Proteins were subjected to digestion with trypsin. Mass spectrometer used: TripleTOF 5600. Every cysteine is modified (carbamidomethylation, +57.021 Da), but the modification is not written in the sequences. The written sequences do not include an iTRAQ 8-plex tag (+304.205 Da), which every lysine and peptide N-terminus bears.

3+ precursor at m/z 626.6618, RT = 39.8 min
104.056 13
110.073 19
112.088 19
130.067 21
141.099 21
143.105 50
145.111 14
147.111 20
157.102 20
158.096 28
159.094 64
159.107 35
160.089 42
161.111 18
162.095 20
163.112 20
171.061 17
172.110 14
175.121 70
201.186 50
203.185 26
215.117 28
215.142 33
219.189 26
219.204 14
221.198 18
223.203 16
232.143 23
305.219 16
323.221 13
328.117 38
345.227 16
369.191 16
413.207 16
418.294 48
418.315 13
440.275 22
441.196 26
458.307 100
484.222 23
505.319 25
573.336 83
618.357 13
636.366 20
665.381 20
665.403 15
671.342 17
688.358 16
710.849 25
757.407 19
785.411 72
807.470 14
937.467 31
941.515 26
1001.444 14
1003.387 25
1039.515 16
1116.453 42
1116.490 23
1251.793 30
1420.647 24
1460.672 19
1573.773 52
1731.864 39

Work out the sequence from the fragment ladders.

Precursor: m/z 626.6618; charge: 3+; neutral mass: 1876.964 Da.

y-ion series, C-terminus onward, starting at 19.018 (water plus a proton):
y1 175.121: +156.103 = R
y2 232.143: +57.022 = G
y3 345.227: +113.084 = L/I
y4 458.307: +113.080 = L/I
y5 573.336: +115.029 = D
y6 688.358: +115.022 = D
y7 785.411: +97.053 = P
y8 941.515: +156.104 = R
How far from the last y ion to MH+? 936.46 = unidentified residues

b-ion series, N-terminus onward, starting at 1.007 (a proton):
b1 418.294: +417.287 = L/I with the terminal +304.21
b2 505.319: +87.025 = S
b3 636.366: +131.047 = M
b5 937.467: +301.101 = a gap, perhaps D + W

These steps get as far as LSM<gap 301.101>RPDDLLGR, leaving the gaps open. L = Leu or Ile.

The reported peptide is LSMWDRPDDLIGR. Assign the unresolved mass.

WD accounts for the 301.101 gap (calc. 301.106).
Peptide mass: 1876.977 Da (calculated).

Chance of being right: 99%
Peak annotations: 104.056 immonium M; 158.096 y1-17; 159.094 immonium W; 175.121 y1; 215.117 y2-17; 232.143 y2; 345.227 y3; 418.294 b1; 441.196 PDDL internal; 458.307 y4; 505.319 b2; 573.336 y5; 618.357 b3-18; 636.366 b3; 671.342 y6-17; 688.358 y6; 710.849 b9^2; 785.411 y7; 937.467 b5; 941.515 y8; 1039.515 y9-17; 1460.672 y12